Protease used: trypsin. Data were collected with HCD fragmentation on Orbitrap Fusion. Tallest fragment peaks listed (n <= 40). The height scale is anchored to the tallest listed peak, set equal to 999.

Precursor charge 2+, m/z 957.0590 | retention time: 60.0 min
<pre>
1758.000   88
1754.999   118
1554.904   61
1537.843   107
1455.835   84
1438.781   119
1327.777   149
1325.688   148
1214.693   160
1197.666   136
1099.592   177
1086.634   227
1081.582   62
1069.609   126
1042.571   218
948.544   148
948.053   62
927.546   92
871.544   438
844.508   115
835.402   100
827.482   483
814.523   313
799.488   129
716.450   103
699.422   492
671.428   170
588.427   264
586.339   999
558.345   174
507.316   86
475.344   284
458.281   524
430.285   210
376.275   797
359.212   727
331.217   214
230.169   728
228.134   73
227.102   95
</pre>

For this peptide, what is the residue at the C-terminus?
Lysine, written K.

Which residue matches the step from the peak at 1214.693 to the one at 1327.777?
Peak-to-peak difference 113.084; matches leucine or isoleucine (L/I), residue mass 113.084.

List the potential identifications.
[TMT6plex]-EVQLQQSGPELVK[TMT6plex]
Confidence: 0.99

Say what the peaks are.
y1 +K[TMT6plex] at 376.275, y2 +V at 475.344, y3 +L at 588.427, y5 +PE at 814.523, y6 +G at 871.544, y8 +QS at 1086.634, y9 +Q at 1214.693, y10 +L at 1327.777, y11 +Q at 1455.835, y12 +V at 1554.904, b1 +[TMT6plex]-E at 359.212, b2 +V at 458.281, b3 +Q at 586.339, b4 +L at 699.422, b5 +Q at 827.482, b7 +QS at 1042.571, b8 +G at 1099.592, b10 +PE at 1325.688, b11 +L at 1438.781, b12 +V at 1537.843, y8-17 at 1069.609, y9-17 at 1197.666, b8-18 at 1081.582, a1 at 331.217, a2 at 430.285, a3 at 558.345, a4 at 671.428, a5 at 799.488, p-18^2 at 948.053, p-17^2 at 948.544, int(PE) at 227.102, int(VQ) at 228.134, whole tag at 230.169

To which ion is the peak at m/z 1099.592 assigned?
The signal at m/z 1099.592 corresponds to b8, namely the first 8 residues (EVQLQQSG), charge 1+.

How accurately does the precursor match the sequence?
The calculated m/z equals 957.0590; accordingly, the error equals 0.0 ppm.

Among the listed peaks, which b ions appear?
b1, b2, b3, b4, b5, b7, b8, b10, b11 and b12.

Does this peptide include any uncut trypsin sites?
There are none.